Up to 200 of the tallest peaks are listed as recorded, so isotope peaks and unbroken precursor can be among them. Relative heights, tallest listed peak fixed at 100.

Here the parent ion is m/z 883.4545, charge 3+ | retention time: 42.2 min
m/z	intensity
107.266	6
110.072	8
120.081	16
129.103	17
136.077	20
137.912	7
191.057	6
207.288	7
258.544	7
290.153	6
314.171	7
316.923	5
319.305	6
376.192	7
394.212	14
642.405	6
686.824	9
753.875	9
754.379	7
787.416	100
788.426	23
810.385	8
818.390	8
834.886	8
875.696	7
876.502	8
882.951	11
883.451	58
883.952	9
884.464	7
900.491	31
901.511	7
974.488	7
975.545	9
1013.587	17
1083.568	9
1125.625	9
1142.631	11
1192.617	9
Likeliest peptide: YTPERYPVNSDLAELLPAEMALR
Confidence: 90%
Also possible: none in contention
Modifications: none | Mass error: +3.8 ppm | Matched intensity: 55% | Bonds covered: 5 of 22 | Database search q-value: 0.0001 | Protein match: General secretion pathway protein GspE (C3Y92_17045, A0A4P6HP28) | Residues: 66-88
Fragment annotation:
y7 787.416
y7++ 394.212
y9 1013.587
y10 1142.631
y21++ 1192.617
b6 810.385
b13++ 753.875
b14++ 818.390
precursor+++ 883.451
int LAE 314.171
imm. Y 136.077
b13++ 13C 754.379
y7 13C 788.426

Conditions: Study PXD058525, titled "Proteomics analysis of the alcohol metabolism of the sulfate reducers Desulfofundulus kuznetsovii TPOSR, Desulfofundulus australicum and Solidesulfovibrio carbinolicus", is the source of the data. The sample: material: cells; genotype: wild type; treatment: electron donor: methanol; dose: 20 mM; medium: sulfate basal medium with cobalt and vitamin B12; time: mid-exponential phase. The proteins were cleaved with trypsin. Fragmentation by HCD; spectra measured on Orbitrap Exploris 480.